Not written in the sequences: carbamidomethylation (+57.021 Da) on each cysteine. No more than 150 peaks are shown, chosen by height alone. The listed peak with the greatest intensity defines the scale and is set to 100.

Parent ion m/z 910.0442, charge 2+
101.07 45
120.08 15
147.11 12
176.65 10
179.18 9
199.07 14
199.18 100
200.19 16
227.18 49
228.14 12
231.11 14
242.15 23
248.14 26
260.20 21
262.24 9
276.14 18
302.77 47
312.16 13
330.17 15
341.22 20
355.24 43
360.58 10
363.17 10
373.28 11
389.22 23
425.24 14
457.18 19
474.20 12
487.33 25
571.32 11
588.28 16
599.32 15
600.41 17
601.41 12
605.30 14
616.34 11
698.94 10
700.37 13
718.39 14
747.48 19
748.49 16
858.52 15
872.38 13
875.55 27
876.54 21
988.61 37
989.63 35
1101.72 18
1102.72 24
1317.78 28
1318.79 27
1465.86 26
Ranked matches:
1) LIQFSEILQFLNILK (confidence 0.99)
Calculated mass: 1818.0655 Da | Precursor mass error: +4.6 ppm | Share of listed intensity explained: 69% | Backbone bonds with an ion: 12 of 14 | Order taken from the database: S5-E6
Marked peaks: 147.11 y1, 260.20 y2, 373.28 y3, 487.33 y4, 600.41 y5, 747.48 y6, 875.55 y7, 988.61 y8, 1101.72 y9, 1317.78 y11, 227.18 b2, 355.24 b3, 718.39 b6, 858.52 y7-NH3, 571.32 b5-H2O, 700.37 b6-H2O, 199.18 a2, 228.14 internal LN, 242.15 internal IQ, 248.14 internal QF-CO, 276.14 internal QF, 312.16 internal SEI-H2O, 330.17 internal SEI, 341.22 internal LNI, 363.17 internal QFS, 101.07 imm. Q, 120.08 imm. F, 200.19 a2 isotope, 748.49 y6 isotope, 876.54 y7 isotope, 1102.72 y9 isotope, 1318.79 y11 isotope

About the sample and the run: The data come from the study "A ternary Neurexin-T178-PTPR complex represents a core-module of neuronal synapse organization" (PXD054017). Species in the dataset: Mus musculus and Rattus norvegicus. The digesting enzyme was trypsin. Ion dissociation was performed by HCD.